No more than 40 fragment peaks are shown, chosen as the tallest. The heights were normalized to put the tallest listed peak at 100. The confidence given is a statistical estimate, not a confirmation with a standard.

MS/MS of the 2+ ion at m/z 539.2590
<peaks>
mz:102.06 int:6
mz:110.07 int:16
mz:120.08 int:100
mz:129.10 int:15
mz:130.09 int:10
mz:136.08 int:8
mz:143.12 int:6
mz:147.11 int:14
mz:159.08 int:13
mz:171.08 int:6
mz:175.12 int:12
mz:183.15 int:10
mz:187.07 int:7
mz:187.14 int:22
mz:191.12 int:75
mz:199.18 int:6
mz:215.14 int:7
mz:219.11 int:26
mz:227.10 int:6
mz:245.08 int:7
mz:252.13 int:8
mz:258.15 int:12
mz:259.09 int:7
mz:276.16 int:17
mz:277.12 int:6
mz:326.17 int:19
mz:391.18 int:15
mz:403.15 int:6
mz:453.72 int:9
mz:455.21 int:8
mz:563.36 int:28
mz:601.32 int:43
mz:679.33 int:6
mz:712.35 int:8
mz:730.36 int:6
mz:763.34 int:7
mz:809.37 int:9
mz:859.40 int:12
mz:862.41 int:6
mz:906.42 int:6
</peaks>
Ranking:
* AFEEPIDEK	99%
Modifications: none; Elemental formula: C48H72N10O18; Precursor mass error: +0.8 ppm; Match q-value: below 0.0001; From protein: 17S U2 SnRNP complex component HTATSF1 (HTATSF1, O43719); Location: 421-429; Taxon: Homo sapiens; Measured neutral mass: 1076.503 Da; Termini: one end was not made by the enzyme
Peak assignments: 102.06 is imm E; 120.08 is imm F; 129.10 is y1-H2O; 130.09 is y1-NH3; 147.11 is y1; 191.12 is a2; 219.11 is b2; 227.10 is internal EP; 245.08 is internal DE; 258.15 is y2-H2O; 259.09 is internal EE; 276.16 is y2; 277.12 is internal FE; 326.17 is internal PID; 391.18 is y3; 455.21 is internal EPID; 601.32 is y5; 712.35 is y6-H2O; 730.36 is y6; 859.40 is y7

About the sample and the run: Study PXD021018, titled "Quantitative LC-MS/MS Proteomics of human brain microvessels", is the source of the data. Species sampled: Homo sapiens. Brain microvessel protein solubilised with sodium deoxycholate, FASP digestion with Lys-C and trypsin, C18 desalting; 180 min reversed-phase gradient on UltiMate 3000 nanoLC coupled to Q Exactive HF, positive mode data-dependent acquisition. The sample: material: brain microvessels; extract: tryptic peptides (FASP). The proteins had been digested by trypsin. Mass spectrometer Q Exactive HF, fragmentation HCD.